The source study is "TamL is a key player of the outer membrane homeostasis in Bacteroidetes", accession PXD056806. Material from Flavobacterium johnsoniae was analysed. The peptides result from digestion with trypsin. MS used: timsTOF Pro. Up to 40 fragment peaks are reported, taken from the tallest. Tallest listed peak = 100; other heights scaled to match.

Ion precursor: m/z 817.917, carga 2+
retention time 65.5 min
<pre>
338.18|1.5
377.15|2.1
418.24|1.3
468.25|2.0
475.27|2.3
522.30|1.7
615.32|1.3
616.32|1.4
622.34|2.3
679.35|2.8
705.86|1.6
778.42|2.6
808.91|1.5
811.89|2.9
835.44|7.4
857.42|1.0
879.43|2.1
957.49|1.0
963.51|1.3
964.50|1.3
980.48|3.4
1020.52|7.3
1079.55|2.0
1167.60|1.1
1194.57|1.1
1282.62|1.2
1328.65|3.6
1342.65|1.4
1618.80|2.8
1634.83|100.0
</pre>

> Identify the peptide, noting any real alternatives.
1) [-17.0265]-QLKDFGQGVGFGTAAR - firm, 99%

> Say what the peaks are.
p 1634.83, y9 835.44, y11 1020.52, y7 679.35, y8 778.42, y6 622.34, y5 475.27, b4 468.25, y14²⁺ 705.86, p-H2O²⁺ 808.91, y10 isotope 964.50, y4 418.24, b5 615.32, y10 963.51, y13 1282.62, y12 1167.60, b8 857.42